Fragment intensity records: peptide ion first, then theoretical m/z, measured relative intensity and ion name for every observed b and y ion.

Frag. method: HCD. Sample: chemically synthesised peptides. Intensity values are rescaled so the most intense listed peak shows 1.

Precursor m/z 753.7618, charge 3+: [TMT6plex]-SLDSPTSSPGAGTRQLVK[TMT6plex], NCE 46
545.3132;1.00 <b3>
317.2022;0.57 <b1>
376.2757;0.50 <y1>
632.3453;0.41 <b4>
475.3441;0.25 <y2>
430.2863;0.19 <b2>
588.4282;0.12 <y3>
857.9861;0.10 <y15^2+>
628.3878;0.09 <y10^2+>
716.4868;0.09 <y4>
830.4457;0.07 <b6>
1255.7684;0.07 <y10>
814.4701;0.05 <y14^2+>
917.4777;0.05 <b7>
1004.5098;0.05 <b8>
671.9039;0.03 <y11^2+>
729.3980;0.03 <b5>

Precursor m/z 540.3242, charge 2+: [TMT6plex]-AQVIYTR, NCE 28
641.4184;1.00 <b4>
804.4817;0.89 <b5>
175.1190;0.79 <y1>
905.5294;0.64 <b6>
528.3343;0.55 <b3>
779.4410;0.45 <y6>
301.2073;0.29 <b1>
429.2659;0.23 <b2>
651.3824;0.22 <y5>
552.3140;0.18 <y4>
276.1666;0.12 <y2>
439.2299;0.12 <y3>

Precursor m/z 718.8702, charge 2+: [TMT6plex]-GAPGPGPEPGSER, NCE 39
545.2678;1.00 <y5>
358.2288;0.94 <b2>
1079.5116;0.48 <y11>
287.1917;0.45 <b1>
175.1190;0.33 <y1>
892.4726;0.30 <b8>
512.3030;0.29 <b4>
666.3773;0.22 <b6>
925.4374;0.11 <y9>
771.3632;0.09 <y7>
982.4589;0.09 <y10>
463.2223;0.08 <y9^2+>
540.2595;0.08 <y11^2+>
828.3846;0.06 <y8>
455.2816;0.05 <b3>
1150.5487;0.05 <y12>
1262.6215;0.05 <b12>
304.1616;0.03 <y2>
391.1936;0.03 <y3>
491.7331;0.03 <y10^2+>
386.1852;0.02 <y7^2+>
448.2150;0.02 <y4>
575.7780;0.01 <y12^2+>
609.3558;0.01 <b5>
674.3104;0.01 <y6>
1133.5789;0.01 <b11>

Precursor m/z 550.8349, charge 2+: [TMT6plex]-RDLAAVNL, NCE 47
343.2133;1.00 <b4^2+>
378.7319;0.98 <b5^2+>
685.4194;0.55 <b4>
756.4565;0.53 <b5>
501.2982;0.25 <b2>
386.2713;0.22 <b1>
428.2661;0.19 <b6^2+>
132.1019;0.17 <y1>
485.2876;0.17 <b7^2+>
614.3823;0.17 <b3>
246.1448;0.14 <y2>
855.5250;0.05 <b6>
969.5679;0.02 <b7>

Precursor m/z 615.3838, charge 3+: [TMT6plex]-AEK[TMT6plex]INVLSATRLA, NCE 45
507.8210;1.00 <b5^2+>
301.2073;0.81 <b1>
557.3552;0.40 <b6^2+>
394.2575;0.26 <b3^2+>
618.3569;0.25 <y6>
430.2499;0.24 <b2>
613.8973;0.22 <b7^2+>
657.4133;0.18 <b8^2+>
731.4410;0.18 <y7>
743.4557;0.15 <b10^2+>
450.7996;0.14 <b4^2+>
944.5524;0.14 <y9>
531.3250;0.10 <y5>
830.5094;0.09 <y8>
203.1390;0.07 <y2>
460.2878;0.07 <y4>
1057.6365;0.07 <y10>
359.2401;0.05 <y3>
529.3218;0.05 <y10^2+>

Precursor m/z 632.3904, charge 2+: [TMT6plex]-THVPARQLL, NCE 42
567.3452;1.00 <b3>
468.2768;0.94 <b2>
697.4355;0.76 <y6>
331.2179;0.48 <b1>
446.2717;0.33 <b6^2+>
933.5629;0.27 <y8>
796.5040;0.23 <y7>
510.3010;0.11 <b7^2+>
735.4351;0.08 <b5>
332.7026;0.06 <b4^2+>
368.2212;0.06 <b5^2+>
467.2851;0.06 <y8^2+>
566.8431;0.06 <b8^2+>
132.1019;0.05 <y1>
529.3456;0.05 <y4>
245.1860;0.04 <y2>
600.3828;0.04 <y5>
664.3979;0.02 <b4>
891.5362;0.02 <b6>

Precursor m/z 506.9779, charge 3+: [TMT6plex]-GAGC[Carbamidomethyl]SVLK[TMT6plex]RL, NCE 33
616.3653;1.00 <b8^2+>
662.3129;0.88 <b5>
616.8710;0.84 <y9^2+>
761.3813;0.49 <b6>
575.2809;0.35 <b4>
581.3524;0.33 <y8^2+>
379.7761;0.28 <y4^2+>
132.1019;0.23 <y1>
323.2341;0.23 <y3^2+>
472.8264;0.23 <y6^2+>
358.2288;0.21 <b2>
287.1917;0.19 <b1>
288.2030;0.16 <y2>
415.2502;0.12 <b3>
429.3103;0.09 <y5^2+>

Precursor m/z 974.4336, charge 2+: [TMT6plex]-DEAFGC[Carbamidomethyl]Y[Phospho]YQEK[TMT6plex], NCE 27
376.2757;1.00 <y1>
692.3453;0.93 <b4>
545.2769;0.78 <b3>
474.2397;0.77 <b2>
345.1971;0.74 <b1>
1256.5220;0.56 <y7>
1403.5905;0.34 <y8>
1572.5916;0.28 <b10>
505.3183;0.26 <y2>
1474.6276;0.26 <y9>
749.3668;0.19 <b5>
1603.6702;0.18 <y10>
633.3769;0.16 <y3>
909.3974;0.16 <b6>
1039.4698;0.16 <y5>
1199.5005;0.15 <y6>
1315.4904;0.15 <b8>
1443.5490;0.15 <b9>
796.4402;0.14 <y4>
1152.4270;0.11 <b7>

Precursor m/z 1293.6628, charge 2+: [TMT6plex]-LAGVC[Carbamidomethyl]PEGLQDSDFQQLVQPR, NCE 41
471.3128;1.00 <b3>
343.2543;0.80 <b1>
414.2914;0.54 <b2>
570.3813;0.40 <b4>
272.1717;0.27 <y2>
1015.5684;0.26 <y8>
730.4119;0.24 <b5>
175.1190;0.19 <y1>
400.2303;0.09 <y3>
1217.6273;0.09 <y10>
499.2987;0.08 <y4>
612.3828;0.07 <y5>
956.5073;0.07 <b7>
740.4413;0.04 <y6>
1013.5287;0.04 <b8>
1126.6128;0.04 <b9>
868.4999;0.03 <y7>

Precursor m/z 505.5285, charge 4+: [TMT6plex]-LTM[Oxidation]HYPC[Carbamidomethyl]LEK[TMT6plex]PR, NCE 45
444.3019;1.00 <b2>
564.8235;0.73 <y7^2+>
343.2543;0.57 <b1>
591.3373;0.51 <b3>
175.1190;0.46 <y1>
516.2971;0.31 <y6^2+>
272.1717;0.26 <y2>
1031.5869;0.18 <y6>
315.2184;0.15 <y3^2+>
871.5563;0.13 <y5>
436.2818;0.09 <y5^2+>
646.3552;0.09 <y8^2+>
728.3962;0.09 <b4>
629.4296;0.08 <y3>
758.4722;0.08 <y4>
1128.6396;0.08 <y7>
874.4674;0.07 <b10^2+>
364.7018;0.05 <b4^2+>
379.7397;0.04 <y4^2+>
291.1903;0.02 <y5^3+>

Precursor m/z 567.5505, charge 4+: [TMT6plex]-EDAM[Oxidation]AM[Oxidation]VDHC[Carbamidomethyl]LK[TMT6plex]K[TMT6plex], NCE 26
629.8707;1.00 <y6^2+>
381.9073;0.76 <y5^3+>
572.3572;0.76 <y5^2+>
503.8278;0.64 <y4^2+>
679.4050;0.64 <y7^2+>
763.3494;0.40 <b5>
423.8125;0.28 <y3^2+>
420.2496;0.24 <y6^3+>
525.9633;0.24 <y9^3+>
692.3123;0.24 <b4>
474.2397;0.20 <b2>
631.2731;0.20 <b9^2+>
910.3848;0.20 <b6>
1124.4801;0.20 <b8>
598.6541;0.16 <y11^3+>
453.2724;0.12 <y7^3+>
502.2842;0.12 <y8^3+>
752.9227;0.12 <y8^2+>
788.4412;0.12 <y9^2+>
376.2757;0.08 <y1>